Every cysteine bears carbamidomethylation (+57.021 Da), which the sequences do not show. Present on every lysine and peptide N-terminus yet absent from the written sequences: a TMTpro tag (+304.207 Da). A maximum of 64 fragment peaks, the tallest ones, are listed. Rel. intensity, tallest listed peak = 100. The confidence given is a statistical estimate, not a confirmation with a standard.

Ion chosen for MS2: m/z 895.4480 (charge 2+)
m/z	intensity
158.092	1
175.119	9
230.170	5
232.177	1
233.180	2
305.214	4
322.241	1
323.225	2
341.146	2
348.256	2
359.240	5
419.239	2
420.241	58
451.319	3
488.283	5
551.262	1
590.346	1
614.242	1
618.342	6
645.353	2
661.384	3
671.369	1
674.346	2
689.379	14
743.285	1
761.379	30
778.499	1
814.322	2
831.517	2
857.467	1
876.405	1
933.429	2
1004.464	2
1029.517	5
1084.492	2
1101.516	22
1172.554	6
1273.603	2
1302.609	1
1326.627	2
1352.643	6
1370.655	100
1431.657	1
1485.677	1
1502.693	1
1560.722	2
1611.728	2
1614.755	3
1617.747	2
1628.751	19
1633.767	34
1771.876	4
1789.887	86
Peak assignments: y1 (175.119), y3 (359.240), y4 (488.283), y6 (674.346), y7 (761.379), y8 (876.405), y9 (933.429), y10 (1004.464), y11 (1101.516), y11 2+ (551.262), y12 (1172.554), y13 (1273.603), y14 (1370.655), b1 (420.241), b3 (618.342), b4 (689.379), b6 (857.467), b8 (1029.517), b11 (1302.609), b12 (1431.657), b13 (1502.693), y1-NH3 (158.092), y11-NH3 (1084.492), y14-H2O (1352.643), b4-H2O (671.369), b13-NH3 (1485.677), a3 (590.346), a4 (661.384), prec (1789.887), PAGD internal (341.146), intact tag (305.214)
Top hit: DPTAPAGDSGEQ[Deamidated]AIR - 99%
Molecular formula: C68[13C]7H121N19[15N]2O29
Calculated mass: 1788.8815 Da
Bonds covered: 13 of 14
Precursor neutral mass: 1788.881 Da
Order not shown by the fragments: G10-E11

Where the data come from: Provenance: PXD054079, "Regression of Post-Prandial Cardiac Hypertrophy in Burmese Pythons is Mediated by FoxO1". The sample derives from Python bivittatus. Sample conditions: material: heart ventricle tissue; mixed: pooled feeding timepoints (TMT multiplex). Peptides were produced with trypsin as the protease. Instrument: Q Exactive HF-X. The software merged each recognised isotope cluster into one peak at charge 1.